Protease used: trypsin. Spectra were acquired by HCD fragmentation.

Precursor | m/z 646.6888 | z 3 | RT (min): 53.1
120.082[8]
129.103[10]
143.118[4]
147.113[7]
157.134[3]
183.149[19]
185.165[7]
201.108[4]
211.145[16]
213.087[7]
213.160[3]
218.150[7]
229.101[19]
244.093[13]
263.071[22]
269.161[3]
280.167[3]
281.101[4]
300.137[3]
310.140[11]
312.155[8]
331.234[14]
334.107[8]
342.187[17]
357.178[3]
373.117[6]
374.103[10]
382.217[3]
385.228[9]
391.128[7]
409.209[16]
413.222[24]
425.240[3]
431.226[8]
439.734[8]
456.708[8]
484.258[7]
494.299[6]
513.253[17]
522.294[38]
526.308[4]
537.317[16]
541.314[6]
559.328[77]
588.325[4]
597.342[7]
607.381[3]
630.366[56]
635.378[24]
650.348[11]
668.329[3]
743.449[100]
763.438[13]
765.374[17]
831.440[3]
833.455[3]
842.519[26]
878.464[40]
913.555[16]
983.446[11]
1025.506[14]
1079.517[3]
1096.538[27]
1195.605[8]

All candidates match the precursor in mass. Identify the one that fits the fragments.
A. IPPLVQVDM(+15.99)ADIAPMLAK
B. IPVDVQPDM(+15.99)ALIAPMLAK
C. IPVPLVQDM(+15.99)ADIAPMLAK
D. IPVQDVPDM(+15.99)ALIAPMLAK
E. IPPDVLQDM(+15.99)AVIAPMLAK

Chosen: E (IPPDVLQDM(+15.99)AVIAPMLAK).

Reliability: highly likely, 95%
Annotation:
mz,ion
743.449,y7+
559.328,y5+
630.366,y6+
878.464,b8+
522.294,b5+
1096.538,b10+
842.519,y8+
635.378,b6+
413.222,int(IAPM)
263.071,int(DM(+15.99))
229.101,int(PM)
183.149,a2+
342.187,int(PML)
211.145,b2+
409.209,int(PPDV)
913.555,y9+
331.234,y3+
1025.506,b9+
763.438,b7+
244.093,int(QD)
310.140,int(PPD)
650.348,int(PPDVLQ)
129.103,y1-H2O+
312.155,int(PDV)
334.107,int(DM(+15.99)A)
1195.605,b11+
185.165,int(VL-CO)
147.113,y1+
218.150,y2+
213.087,int(PD)
391.128,int(QDM(+15.99))
494.299,a5+
201.108,int(PM-CO)
357.178,int(LQD)
300.137,int(APM)
607.381,a6+
280.167,y5++
1079.517,b10-NH3+
425.240,int(PDVL)
668.329,int(PDVLQD)
213.160,int(VL)